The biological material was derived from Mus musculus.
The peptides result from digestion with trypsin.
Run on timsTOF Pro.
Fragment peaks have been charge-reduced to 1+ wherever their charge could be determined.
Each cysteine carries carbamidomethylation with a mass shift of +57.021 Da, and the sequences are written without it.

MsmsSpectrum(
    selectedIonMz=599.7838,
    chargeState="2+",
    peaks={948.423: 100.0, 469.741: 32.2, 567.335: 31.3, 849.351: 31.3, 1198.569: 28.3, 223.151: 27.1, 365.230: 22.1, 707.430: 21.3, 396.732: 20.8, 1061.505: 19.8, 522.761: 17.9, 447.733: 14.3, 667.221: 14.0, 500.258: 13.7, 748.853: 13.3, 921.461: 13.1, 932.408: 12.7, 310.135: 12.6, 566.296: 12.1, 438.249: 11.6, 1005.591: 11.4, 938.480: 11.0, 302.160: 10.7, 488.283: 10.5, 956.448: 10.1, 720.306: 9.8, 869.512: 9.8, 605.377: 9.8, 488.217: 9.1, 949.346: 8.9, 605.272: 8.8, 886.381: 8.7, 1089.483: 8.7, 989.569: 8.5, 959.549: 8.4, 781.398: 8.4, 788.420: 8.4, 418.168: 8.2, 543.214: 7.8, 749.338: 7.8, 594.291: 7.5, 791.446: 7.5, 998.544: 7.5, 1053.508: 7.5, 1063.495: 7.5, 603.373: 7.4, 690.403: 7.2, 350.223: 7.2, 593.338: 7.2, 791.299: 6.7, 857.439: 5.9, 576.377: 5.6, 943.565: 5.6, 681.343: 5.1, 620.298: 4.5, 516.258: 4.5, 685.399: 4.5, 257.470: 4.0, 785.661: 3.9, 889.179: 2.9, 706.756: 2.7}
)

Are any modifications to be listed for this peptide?
None to report.

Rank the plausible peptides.
HIVEDTEEAR
Reliability: 99%

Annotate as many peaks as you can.
b3 = 350.223 | b5 = 594.291 | y6 = 720.306 | y7 = 849.351 | y8 = 948.423 | y9 = 1061.505 | prec = 1198.569

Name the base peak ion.
Peak at m/z 948.423, assigned y8: the last 8 residues (VEDTEEAR), charge 1+.

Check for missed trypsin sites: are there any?
Missed cleavages: none.

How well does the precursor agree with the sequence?
Calculated m/z: 599.7886; error: -7.9 ppm.

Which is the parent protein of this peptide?
Methionine synthase (Mtr, A6H5Y3), residues 674 to 683.